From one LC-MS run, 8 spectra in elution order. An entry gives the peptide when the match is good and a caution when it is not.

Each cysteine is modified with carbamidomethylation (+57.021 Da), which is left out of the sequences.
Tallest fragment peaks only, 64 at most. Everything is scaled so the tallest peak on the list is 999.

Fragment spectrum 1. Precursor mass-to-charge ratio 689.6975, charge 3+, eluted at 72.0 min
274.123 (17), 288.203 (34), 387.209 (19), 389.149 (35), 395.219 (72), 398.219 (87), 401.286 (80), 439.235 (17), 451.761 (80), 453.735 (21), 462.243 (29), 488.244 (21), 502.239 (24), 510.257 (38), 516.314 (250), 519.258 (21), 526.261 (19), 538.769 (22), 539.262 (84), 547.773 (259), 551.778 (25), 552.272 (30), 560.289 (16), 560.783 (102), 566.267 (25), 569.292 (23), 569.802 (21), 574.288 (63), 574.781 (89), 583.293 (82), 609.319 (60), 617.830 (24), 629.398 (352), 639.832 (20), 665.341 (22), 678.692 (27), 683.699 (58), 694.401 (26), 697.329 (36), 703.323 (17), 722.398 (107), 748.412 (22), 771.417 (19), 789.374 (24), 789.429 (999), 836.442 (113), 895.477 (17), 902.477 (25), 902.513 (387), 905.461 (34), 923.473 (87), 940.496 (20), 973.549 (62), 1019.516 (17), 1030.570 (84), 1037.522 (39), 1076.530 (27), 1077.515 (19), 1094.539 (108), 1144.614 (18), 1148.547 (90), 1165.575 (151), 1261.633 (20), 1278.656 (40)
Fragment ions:
m/z 288.203: y2 +LR
m/z 401.286: y3 +I
m/z 516.314: y4 +D
m/z 629.398: y5 +L
m/z 789.429: y6 +C
m/z 395.219: y6(2+)
m/z 902.513: y7 +I
m/z 451.761: y7(2+)
m/z 973.549: y8 +A
m/z 1030.570: y9 +G
m/z 1144.614: y10 +N
m/z 398.219: b3 +IFH
m/z 609.319: b5 +PN
m/z 722.398: b6 +I
m/z 836.442: b7 +N
m/z 923.473: b8 +S
m/z 462.243: b8(2+)
m/z 1037.522: b9 +N
m/z 519.258: b9(2+)
m/z 1094.539: b10 +G
m/z 547.773: b10(2+)
m/z 1165.575: b11 +A
m/z 583.293: b11(2+)
m/z 1278.656: b12 +I
m/z 639.832: b12(2+)
m/z 771.417: y6-18
m/z 905.461: b8-18
m/z 510.257: b9-18(2+)
m/z 1076.530: b10-18
m/z 1077.515: b10-17
m/z 538.769: b10-18(2+)
m/z 539.262: b10-17(2+)
m/z 1148.547: b11-17
m/z 574.288: b11-18(2+)
m/z 574.781: b11-17(2+)
m/z 1261.633: b12-17
m/z 694.401: a6
m/z 895.477: a8
m/z 683.699: precursor-18(3+)
m/z 274.123: internal IC
m/z 387.209: internal ICL
m/z 389.149: internal CLD
m/z 526.261: internal PNINS
Candidate sequences:
1. IFHPNINSNGAICLDILR | 99%
Modifications: only the fixed ones

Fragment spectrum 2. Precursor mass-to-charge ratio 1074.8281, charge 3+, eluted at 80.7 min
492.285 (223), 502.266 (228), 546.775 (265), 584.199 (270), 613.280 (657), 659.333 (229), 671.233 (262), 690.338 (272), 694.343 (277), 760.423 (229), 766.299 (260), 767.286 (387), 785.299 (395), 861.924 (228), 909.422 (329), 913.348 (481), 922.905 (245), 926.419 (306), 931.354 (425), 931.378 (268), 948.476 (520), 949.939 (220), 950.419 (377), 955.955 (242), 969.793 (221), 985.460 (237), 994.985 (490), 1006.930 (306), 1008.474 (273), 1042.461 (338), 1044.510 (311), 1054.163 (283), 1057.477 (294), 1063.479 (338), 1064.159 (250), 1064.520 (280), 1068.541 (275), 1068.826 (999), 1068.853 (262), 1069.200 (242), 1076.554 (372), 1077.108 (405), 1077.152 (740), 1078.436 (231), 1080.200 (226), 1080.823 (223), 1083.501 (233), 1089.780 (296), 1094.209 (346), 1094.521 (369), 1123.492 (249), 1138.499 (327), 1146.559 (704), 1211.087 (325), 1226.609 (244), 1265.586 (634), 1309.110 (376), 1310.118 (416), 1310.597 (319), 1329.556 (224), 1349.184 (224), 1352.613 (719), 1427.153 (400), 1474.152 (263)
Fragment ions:
m/z 760.423: y7
m/z 948.476: y9 +GM
m/z 546.775: y11(2+) +GS
m/z 994.985: y20(2+)
m/z 1044.510: y21(2+) +V
m/z 1146.559: y23(2+) +GF
m/z 1211.087: y24(2+) +E
m/z 969.793: y29(3+)
m/z 931.354: b9
m/z 922.905: b17(2+)
m/z 1474.152: b30(2+)
m/z 584.199: b6-18
m/z 671.233: b7-18
m/z 785.299: b8-17
m/z 913.348: b9-18
m/z 1006.930: b20-17(2+)
m/z 1057.477: b21-17(2+)
m/z 1068.826: precursor-18(3+)
Candidate sequences:
1. EADNGDSLEGFVLCHSIAGGTGSGMGSNILEK | 90%
Modifications: only the fixed ones

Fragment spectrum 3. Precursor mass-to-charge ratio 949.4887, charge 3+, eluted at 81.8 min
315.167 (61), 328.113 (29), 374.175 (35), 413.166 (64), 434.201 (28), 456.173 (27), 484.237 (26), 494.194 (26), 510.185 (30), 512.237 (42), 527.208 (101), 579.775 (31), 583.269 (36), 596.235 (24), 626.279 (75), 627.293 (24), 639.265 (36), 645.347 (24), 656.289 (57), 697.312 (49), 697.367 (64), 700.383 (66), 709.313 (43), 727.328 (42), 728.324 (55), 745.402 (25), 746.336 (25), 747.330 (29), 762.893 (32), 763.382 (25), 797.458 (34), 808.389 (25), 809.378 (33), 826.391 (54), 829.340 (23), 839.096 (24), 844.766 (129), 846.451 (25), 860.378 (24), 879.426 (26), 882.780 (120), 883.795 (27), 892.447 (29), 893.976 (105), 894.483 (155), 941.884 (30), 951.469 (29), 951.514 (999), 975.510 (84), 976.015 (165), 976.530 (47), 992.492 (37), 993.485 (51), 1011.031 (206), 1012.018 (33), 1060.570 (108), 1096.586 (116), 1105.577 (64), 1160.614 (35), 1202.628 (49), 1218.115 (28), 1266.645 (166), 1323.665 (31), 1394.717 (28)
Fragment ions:
m/z 992.492: y9
m/z 1105.577: y10 +L
m/z 645.347: y12(2+) +AI
m/z 893.976: y18(2+)
m/z 975.510: y19(2+) +Y
m/z 1011.031: y20(2+) +A
m/z 1060.570: y21(2+) +V
m/z 1160.614: y23(2+) +EA
m/z 1218.115: y24(2+) +D
m/z 1266.645: y25(2+) +P
m/z 844.766: y25(3+)
m/z 1323.665: y26(2+) +N
m/z 882.780: y26(3+)
m/z 315.167: b3 +SIN
m/z 656.289: b6 +PDE
m/z 727.328: b7 +A
m/z 826.391: b8 +V
m/z 639.265: b6-17
m/z 709.313: b7-18
m/z 808.389: b8-18
m/z 809.378: b8-17
m/z 879.426: b9-18
m/z 413.166: internal PDEA
m/z 456.173: internal NPDE
m/z 512.237: internal PDEAV
m/z 583.269: internal PDEAVA
m/z 894.483: y18(2+) isotope
m/z 976.015: y19(2+) isotope
Candidate sequences:
1. SINPDEAVAYGAAVQAAILTGDKSEEVK | 90%
Modifications: none

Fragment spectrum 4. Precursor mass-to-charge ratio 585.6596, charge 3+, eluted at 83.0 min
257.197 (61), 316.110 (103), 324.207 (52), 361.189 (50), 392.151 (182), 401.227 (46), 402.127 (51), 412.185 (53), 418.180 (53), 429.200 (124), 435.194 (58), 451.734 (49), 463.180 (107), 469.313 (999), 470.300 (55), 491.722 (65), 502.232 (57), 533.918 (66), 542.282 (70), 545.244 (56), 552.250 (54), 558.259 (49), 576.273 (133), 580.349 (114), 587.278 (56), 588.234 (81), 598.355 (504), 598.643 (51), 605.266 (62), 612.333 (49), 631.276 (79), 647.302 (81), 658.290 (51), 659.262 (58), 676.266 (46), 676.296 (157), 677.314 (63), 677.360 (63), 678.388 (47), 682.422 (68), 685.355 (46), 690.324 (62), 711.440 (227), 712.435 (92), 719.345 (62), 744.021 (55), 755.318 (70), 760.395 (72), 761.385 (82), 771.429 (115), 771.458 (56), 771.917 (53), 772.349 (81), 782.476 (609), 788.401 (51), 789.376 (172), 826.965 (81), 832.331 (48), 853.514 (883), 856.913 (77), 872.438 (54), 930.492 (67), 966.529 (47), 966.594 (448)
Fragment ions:
m/z 469.313: y4
m/z 598.355: y5 +E
m/z 711.440: y6 +L
m/z 782.476: y7 +A
m/z 853.514: y8 +A
m/z 966.594: y9 +L
m/z 771.429: y14(2+)
m/z 361.189: b3 +NVF
m/z 605.266: b5 +DE
m/z 676.296: b6 +A
m/z 789.376: b7 +I
m/z 257.197: y2-18
m/z 580.349: y5-18
m/z 588.234: b5-17
m/z 658.290: b6-18
m/z 659.262: b6-17
m/z 772.349: b7-17
m/z 761.385: a7
m/z 429.200: internal DEAI
m/z 463.180: internal FDEA
Candidate sequences:
1. NVFDEAILAALEPPKK | 99%
Modifications: none

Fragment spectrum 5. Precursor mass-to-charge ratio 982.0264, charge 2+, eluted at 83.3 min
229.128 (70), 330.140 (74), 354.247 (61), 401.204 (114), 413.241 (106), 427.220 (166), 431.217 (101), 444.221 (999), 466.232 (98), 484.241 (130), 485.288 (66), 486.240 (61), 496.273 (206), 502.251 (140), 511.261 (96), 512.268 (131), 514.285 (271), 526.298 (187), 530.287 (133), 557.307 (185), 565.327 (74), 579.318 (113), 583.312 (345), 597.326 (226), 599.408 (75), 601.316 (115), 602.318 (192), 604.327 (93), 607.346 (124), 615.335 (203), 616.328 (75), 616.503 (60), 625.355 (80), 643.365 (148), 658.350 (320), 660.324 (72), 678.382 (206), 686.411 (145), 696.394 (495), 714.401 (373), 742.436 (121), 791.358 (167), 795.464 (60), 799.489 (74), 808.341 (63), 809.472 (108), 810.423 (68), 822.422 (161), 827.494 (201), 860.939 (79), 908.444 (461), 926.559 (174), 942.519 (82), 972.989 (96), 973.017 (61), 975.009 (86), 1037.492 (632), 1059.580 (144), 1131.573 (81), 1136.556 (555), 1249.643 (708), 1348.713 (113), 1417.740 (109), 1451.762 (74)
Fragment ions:
m/z 444.221: y4
m/z 557.307: y5 +L
m/z 658.350: y6 +T
m/z 908.444: y8 +SY
m/z 1037.492: y9 +E
m/z 1136.556: y10 +V
m/z 1249.643: y11 +L
m/z 1348.713: y12 +V
m/z 413.241: b4
m/z 514.285: b5 +T
m/z 615.335: b6 +T
m/z 714.401: b7 +V
m/z 827.494: b8 +L
m/z 926.559: b9 +V
m/z 330.140: y3-17
m/z 616.328: y11-18(2+)
m/z 496.273: b5-18
m/z 597.326: b6-18
m/z 696.394: b7-18
m/z 809.472: b8-18
m/z 686.411: a7
m/z 799.489: a8
m/z 973.017: precursor-18(2+)
m/z 401.204: internal ALDT
m/z 427.220: internal TLPD
m/z 431.217: internal LDTT
Candidate sequences:
1. LALDTTVLVESYTLPDGR | 99%
Modifications: none

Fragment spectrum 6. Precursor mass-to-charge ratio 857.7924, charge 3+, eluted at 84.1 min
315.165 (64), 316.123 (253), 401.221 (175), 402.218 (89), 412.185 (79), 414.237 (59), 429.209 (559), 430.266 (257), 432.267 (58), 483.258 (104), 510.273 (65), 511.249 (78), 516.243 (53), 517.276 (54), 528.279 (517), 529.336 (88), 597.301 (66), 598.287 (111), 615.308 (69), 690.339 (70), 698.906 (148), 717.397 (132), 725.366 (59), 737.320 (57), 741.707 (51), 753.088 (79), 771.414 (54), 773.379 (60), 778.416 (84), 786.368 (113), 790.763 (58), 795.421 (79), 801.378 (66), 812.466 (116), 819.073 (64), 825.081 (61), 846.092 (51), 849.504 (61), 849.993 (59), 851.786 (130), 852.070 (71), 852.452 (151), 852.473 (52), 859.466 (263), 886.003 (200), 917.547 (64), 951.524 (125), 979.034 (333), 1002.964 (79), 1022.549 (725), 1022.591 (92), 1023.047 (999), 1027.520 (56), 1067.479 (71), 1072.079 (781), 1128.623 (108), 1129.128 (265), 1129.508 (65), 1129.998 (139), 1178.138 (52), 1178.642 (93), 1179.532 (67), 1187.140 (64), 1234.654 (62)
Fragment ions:
m/z 430.266: y4
m/z 529.336: y5 +V
m/z 917.547: y9
m/z 698.906: y13(2+)
m/z 812.466: y16(2+) +GGI
m/z 886.003: y17(2+) +F
m/z 979.034: y19(2+) +GE
m/z 1022.549: y20(2+) +S
m/z 1072.079: y21(2+) +V
m/z 1128.623: y22(2+) +I
m/z 790.763: y23(3+) +N
m/z 316.123: b3 +NSN
m/z 429.209: b4 +I
m/z 528.279: b5 +V
m/z 615.308: b6 +S
m/z 801.378: b8 +GE
m/z 412.185: b4-17
m/z 510.273: b5-18
m/z 511.249: b5-17
m/z 597.301: b6-18
m/z 598.287: b6-17
m/z 773.379: a8
m/z 851.786: precursor-18(3+)
m/z 315.165: internal SNI
m/z 414.237: internal SNIV
m/z 1023.047: y20(2+) isotope
m/z 1129.128: y22(2+) isotope
Candidate sequences:
1. NSNIVSGEFGGITQHIGAFIVPVSK | 90%
Modifications: none

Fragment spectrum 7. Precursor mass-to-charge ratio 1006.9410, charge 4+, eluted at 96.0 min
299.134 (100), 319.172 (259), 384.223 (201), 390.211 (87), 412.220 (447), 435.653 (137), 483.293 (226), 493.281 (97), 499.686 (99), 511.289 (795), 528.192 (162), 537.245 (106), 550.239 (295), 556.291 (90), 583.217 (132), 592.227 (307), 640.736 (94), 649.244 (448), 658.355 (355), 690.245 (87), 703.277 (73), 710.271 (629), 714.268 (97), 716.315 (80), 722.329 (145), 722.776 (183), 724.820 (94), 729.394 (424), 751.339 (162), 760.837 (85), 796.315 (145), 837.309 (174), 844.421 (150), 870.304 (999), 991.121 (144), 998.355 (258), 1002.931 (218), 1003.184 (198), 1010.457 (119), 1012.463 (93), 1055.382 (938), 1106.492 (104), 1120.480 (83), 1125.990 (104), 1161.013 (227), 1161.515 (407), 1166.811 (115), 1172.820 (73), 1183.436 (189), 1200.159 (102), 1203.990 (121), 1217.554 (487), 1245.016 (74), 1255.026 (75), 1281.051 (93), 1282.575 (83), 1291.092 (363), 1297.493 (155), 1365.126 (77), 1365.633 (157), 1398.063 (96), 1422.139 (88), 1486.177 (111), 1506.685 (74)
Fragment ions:
m/z 319.172: y3 +GSR
m/z 390.211: y4 +A
m/z 550.239: y5 +C
m/z 710.271: y6 +C
m/z 870.304: y7 +C
m/z 435.653: y7(2+)
m/z 998.355: y8 +Q
m/z 499.686: y8(2+)
m/z 1055.382: y9 +G
m/z 528.192: y9(2+)
m/z 1183.436: y10 +Q
m/z 592.227: y10(2+)
m/z 1297.493: y11 +N
m/z 649.244: y11(2+)
m/z 722.776: y12(2+) +F
m/z 796.315: y13(2+) +F
m/z 716.315: y18(3+)
m/z 1203.990: y20(2+) +EM
m/z 299.134: b3 +SPN
m/z 412.220: b4 +I
m/z 511.289: b5 +V
m/z 658.355: b6 +F
m/z 729.394: b7 +A
m/z 844.421: b8 +D
m/z 1161.013: b21(2+)
m/z 1217.554: b22(2+) +L
m/z 1291.092: b23(2+) +F
m/z 583.217: y10-18(2+)
m/z 640.736: y11-17(2+)
m/z 714.268: y12-17(2+)
m/z 1245.016: y21-17(2+)
m/z 493.281: b5-18
m/z 1282.575: b23-17(2+)
m/z 384.223: a4
m/z 483.293: a5
m/z 537.245: internal FFNQ
m/z 1161.515: b21(2+) isotope
Candidate sequences:
1. SPNIVFADCDLDTAVEMSHFALFFNQGQCCCAGSR | 99%
Modifications: only the fixed ones

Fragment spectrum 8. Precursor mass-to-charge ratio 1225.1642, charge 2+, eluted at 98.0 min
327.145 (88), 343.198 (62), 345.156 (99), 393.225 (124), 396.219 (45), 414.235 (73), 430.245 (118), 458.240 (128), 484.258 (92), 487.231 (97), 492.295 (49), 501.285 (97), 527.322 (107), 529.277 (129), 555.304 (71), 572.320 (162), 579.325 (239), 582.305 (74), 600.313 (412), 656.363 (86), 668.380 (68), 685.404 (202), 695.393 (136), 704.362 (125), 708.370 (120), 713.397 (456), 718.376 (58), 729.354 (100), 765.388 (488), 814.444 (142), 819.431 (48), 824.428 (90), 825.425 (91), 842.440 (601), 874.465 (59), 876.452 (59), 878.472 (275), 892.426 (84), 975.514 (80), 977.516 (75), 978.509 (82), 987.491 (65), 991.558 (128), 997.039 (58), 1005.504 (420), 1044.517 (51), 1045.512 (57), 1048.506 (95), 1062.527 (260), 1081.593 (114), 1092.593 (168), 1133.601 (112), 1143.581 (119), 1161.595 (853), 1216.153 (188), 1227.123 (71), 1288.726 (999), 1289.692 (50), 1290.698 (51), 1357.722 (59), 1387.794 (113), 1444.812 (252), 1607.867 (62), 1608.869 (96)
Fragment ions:
m/z 393.225: y3 +FAR
m/z 492.295: y4 +V
m/z 579.325: y5 +S
m/z 708.370: y6 +E
m/z 765.388: y7 +G
m/z 878.472: y8 +I
m/z 991.558: y9 +L
m/z 1288.726: y12 +PVT
m/z 1387.794: y13 +V
m/z 1444.812: y14 +G
m/z 1607.867: y15 +Y
m/z 1081.593: y21(2+)
m/z 345.156: b3 +WTG
m/z 458.240: b4 +I
m/z 529.277: b5 +A
m/z 600.313: b6 +A
m/z 713.397: b7 +L
m/z 842.440: b8 +E
m/z 1005.504: b9 +Y
m/z 1062.527: b10 +G
m/z 1161.595: b11 +V
m/z 1357.722: b13 +PV
m/z 327.145: b3-18
m/z 582.305: b6-18
m/z 695.393: b7-18
m/z 824.428: b8-18
m/z 987.491: b9-18
m/z 1044.517: b10-18
m/z 1143.581: b11-18
m/z 430.245: a4
m/z 501.285: a5
m/z 572.320: a6
m/z 685.404: a7
m/z 814.444: a8
m/z 1133.601: a11
m/z 1216.153: precursor-18(2+)
m/z 343.198: internal TGIA
m/z 825.425: b8-18 isotope
m/z 1045.512: b10-18 isotope
m/z 1608.869: y15 isotope
Candidate sequences:
1. WTGIAALEYGVPVTLIGESVFAR | 80%
2. TWGIAALEYGVPVTLIGESVFAR | 20%
The order of two neighbouring residues is in doubt.

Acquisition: This one is from Adineta vaga. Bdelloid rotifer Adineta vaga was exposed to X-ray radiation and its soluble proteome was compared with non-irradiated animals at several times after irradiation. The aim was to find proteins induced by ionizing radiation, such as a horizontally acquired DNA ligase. Sample conditions: material: whole animal soluble protein extract. Proteins were digested with trypsin. Instrument of acquisition: timsTOF Pro.